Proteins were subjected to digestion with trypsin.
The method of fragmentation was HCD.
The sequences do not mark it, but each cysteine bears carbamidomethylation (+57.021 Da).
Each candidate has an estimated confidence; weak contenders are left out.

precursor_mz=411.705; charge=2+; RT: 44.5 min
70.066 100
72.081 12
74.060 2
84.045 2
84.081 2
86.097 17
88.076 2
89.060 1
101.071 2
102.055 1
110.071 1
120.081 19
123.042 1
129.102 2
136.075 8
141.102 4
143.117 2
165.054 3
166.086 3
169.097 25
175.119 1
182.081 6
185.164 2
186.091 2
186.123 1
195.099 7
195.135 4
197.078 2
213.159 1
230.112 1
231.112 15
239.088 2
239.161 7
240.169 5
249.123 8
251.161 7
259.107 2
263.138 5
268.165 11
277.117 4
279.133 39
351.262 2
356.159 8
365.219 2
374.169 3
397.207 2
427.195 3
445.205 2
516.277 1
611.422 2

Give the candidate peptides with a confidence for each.
EFPAVPY
Confidence: good, 95%

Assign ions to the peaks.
[(70.066, "immonium P"), (72.081, "immonium V"), (84.045, "immonium E-H2O"), (102.055, "a1"), (120.081, "immonium F"), (136.075, "immonium Y"), (141.102, "PA-CO internal"), (169.097, "PA internal"), (182.081, "y1"), (249.123, "a2"), (259.107, "b2-H2O"), (268.165, "PAV internal"), (277.117, "b2"), (279.133, "y2"), (356.159, "b3-H2O"), (365.219, "PAVP internal"), (374.169, "b3"), (427.195, "b4-H2O"), (445.205, "b4")]